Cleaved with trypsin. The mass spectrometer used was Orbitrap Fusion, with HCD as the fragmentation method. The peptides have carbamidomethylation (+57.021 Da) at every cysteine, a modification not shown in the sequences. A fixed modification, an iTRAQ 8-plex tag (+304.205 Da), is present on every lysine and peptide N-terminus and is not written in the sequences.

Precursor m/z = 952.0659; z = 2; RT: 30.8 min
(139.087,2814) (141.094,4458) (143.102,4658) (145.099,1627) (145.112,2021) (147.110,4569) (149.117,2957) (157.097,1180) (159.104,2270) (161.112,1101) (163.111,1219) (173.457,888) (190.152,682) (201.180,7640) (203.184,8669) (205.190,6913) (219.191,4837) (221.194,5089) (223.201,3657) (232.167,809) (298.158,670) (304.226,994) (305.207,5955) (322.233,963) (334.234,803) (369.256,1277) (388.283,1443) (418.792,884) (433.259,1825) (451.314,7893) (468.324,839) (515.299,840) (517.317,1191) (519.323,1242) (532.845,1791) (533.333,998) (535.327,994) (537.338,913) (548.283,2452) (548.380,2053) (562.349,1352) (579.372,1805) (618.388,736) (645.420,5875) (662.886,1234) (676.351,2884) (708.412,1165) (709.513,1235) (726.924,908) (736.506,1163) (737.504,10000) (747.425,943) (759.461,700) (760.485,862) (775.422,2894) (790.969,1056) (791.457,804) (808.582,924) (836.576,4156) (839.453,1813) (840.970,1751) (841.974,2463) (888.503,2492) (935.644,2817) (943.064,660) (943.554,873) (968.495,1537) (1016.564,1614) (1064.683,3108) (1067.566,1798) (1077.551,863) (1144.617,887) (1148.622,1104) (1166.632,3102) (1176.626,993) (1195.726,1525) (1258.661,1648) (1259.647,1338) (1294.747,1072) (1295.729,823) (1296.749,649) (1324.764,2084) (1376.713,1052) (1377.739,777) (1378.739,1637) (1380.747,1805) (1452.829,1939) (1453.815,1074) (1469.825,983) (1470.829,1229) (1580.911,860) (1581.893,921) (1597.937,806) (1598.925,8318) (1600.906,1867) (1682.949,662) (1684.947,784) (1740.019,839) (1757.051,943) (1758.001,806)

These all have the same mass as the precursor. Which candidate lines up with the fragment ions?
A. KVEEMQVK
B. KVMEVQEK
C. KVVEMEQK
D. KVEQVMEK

C.

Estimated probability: 0.99
Ions assigned: 451.314 y1, 532.845 b4^2+, 562.349 y2-17, 579.372 y2, 662.886 b6^2+, 708.412 y3, 709.513 a1, 737.504 b1, 808.582 a2, 836.576 b2, 839.453 y4, 935.644 b3, 943.064 precursor-18^2+, 943.554 precursor-17^2+, 968.495 y5, 1064.683 b4, 1067.566 y6, 1148.622 y7-18, 1166.632 y7, 1195.726 b5, 1324.764 b6, 1452.829 b7